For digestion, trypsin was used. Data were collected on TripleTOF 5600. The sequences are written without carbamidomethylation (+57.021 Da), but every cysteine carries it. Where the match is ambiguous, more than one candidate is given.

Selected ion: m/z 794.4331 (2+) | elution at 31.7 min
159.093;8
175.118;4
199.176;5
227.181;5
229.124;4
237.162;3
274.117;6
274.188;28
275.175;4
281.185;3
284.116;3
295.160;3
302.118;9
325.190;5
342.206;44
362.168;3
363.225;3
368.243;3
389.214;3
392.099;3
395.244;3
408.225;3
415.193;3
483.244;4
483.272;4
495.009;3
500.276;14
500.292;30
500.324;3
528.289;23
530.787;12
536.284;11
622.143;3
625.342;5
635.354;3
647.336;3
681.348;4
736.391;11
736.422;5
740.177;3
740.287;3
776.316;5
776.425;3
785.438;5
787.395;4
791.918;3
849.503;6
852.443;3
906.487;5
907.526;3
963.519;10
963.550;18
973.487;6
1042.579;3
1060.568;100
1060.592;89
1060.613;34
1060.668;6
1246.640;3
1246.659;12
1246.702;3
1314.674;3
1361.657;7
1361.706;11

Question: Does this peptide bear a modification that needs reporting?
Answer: None.

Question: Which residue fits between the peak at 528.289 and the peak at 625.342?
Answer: The residue mass of proline (P) is 97.053, which matches the gap of 97.053.

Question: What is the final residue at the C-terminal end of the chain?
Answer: Arginine (R)

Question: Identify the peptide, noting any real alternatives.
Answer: LLDWPGGLTVFDVR
Certainty: very high, 99%

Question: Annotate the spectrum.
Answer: 159.093: imm(W); 175.118: y_1; 274.188: y_2; 342.206: b_3; 362.168: int(VFD); 389.214: y_3; 528.289: b_4; 530.787: y_10^2; 536.284: y_4; 625.342: b_5; 635.354: y_5; 681.348: y_12^2; 736.391: y_6; 785.438: p-H2O^2; 906.487: y_8; 963.519: y_9; 1042.579: y_10-H2O; 1060.568: y_10; 1246.659: y_11; 1314.674: b_12; 1361.706: y_12

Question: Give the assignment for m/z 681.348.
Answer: The m/z 681.348 peak is y_12^2, meaning the last 12 residues (DWPGGLTVFDVR), charge 2+.